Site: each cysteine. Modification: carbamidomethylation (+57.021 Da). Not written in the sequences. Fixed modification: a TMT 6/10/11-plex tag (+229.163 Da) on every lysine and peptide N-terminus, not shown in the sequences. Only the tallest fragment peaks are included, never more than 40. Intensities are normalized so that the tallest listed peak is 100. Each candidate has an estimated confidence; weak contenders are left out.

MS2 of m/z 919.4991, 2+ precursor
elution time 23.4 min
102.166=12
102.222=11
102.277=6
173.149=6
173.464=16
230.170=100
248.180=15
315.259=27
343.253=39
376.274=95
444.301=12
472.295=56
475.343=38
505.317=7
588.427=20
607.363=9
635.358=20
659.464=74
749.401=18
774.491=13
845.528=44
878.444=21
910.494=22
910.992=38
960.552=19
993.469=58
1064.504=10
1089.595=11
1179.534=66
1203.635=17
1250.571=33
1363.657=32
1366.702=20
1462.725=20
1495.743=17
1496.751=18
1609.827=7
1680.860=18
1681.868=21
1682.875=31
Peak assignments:
y1 +K: 376.274
y2 +V: 475.343
y3 +L: 588.427
y4 +A: 659.464
y5 +D: 774.491
y6 +A: 845.528
y7 +D: 960.552
y8 +E: 1089.595
y9 +N: 1203.635
y10 +Y: 1366.702
y11 +E: 1495.743
b1 +I: 343.253
b2 +E: 472.295
b3 +Y: 635.358
b4 +N: 749.401
b5 +E: 878.444
b6 +D: 993.469
b7 +A: 1064.504
b8 +D: 1179.534
b9 +A: 1250.571
b10 +L: 1363.657
b11 +V: 1462.725
a1: 315.259
a2: 444.301
a3: 607.363
p-H2O^2: 910.494
p-NH3^2: 910.992
tag ion: 230.170
y11+i: 1496.751
Ranked matches:
1. IEYNEDADALVK (confidence 99%)
Formula: C76[13C]8H134N16[15N]2O27 | Precursor error: -2.1 ppm | Explained intensity: 87%

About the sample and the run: The sample under study is from Thermochaetoides thermophila. The sample: strain: CGMCC 3.17990; material: mycelium; medium: CCM medium; time: 3 days growth; temperature: 30, 50 and 55 °C mixed in one TMT set; fraction: 4. Digestion was done with trypsin. Spectra were recorded on Q Exactive Plus using HCD fragmentation.